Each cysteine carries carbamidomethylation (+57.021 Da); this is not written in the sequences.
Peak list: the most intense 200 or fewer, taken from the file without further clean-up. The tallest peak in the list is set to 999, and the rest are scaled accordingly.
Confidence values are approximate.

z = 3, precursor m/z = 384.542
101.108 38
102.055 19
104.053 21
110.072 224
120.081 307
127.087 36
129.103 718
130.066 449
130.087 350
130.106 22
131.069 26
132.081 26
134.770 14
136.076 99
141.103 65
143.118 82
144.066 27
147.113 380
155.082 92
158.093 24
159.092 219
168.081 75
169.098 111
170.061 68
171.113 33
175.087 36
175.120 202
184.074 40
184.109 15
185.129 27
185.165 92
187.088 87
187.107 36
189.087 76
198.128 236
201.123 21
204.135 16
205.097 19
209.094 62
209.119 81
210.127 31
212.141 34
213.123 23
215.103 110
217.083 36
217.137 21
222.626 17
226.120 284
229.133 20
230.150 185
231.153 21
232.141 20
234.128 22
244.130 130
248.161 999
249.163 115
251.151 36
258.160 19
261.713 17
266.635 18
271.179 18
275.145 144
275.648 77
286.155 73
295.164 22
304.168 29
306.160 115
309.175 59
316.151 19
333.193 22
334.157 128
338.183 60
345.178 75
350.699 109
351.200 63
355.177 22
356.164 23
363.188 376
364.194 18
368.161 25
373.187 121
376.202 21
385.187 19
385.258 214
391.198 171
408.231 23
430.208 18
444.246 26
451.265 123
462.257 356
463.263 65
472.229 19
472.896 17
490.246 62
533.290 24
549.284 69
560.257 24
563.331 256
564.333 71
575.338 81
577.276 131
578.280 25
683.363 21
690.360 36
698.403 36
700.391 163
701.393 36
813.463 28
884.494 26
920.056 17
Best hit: DKFWLVDTK (99%)
PTMs: none
Molecular formula: C55H82N12O15
Calculated monoisotopic mass: 1150.6023 Da
Intensity explained: 56%
Backbone bonds with an ion: 7 of 8
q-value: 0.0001
Source protein: NADP-dependent malic enzyme (NCU03651, V5IL35)
Location: 576-584
Observed mass: 1150.604 Da
Residues whose order the peaks leave open: D1-K2
Ion assignments: 101.108 immonium K | 120.081 immonium F | 129.103 y1-H2O | 130.087 y1-NH3 | 130.106 y1-H2O M+1 | 147.113 y1 | 159.092 immonium W | 187.107 VD-CO internal | 189.087 DT-CO internal | 215.103 VD internal | 217.083 DT internal | 222.626 y4-H2O^2+ | 226.120 b2-H2O | 230.150 y2-H2O | 231.153 y2-H2O M+1 | 244.130 b2 | 248.161 y2 | 249.163 y2 M+1 | 306.160 FW-CO internal | 316.151 VDT internal | 334.157 FW internal | 345.178 y3-H2O | 363.188 y3 | 364.194 y3 M+1 | 373.187 b3-H2O | 391.198 b3 | 444.246 y4-H2O | 462.257 y4 | 463.263 y4 M+1 | 549.284 a4 | 560.257 b4-NH3 | 575.338 y5 | 577.276 b4 | 578.280 b4 M+1 | 690.360 b5

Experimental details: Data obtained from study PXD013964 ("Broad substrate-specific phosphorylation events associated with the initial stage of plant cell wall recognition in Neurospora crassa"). Species of origin: Neurospora crassa. The sample: strain: FGSC 2489; genotype: wild type; medium: Vogel's salts, pre-grown on 2% sucrose; treatment: D-xylose; dose: 2 mM; time: 2 minute. Digested with trypsin. Mass spectrometer: Q Exactive.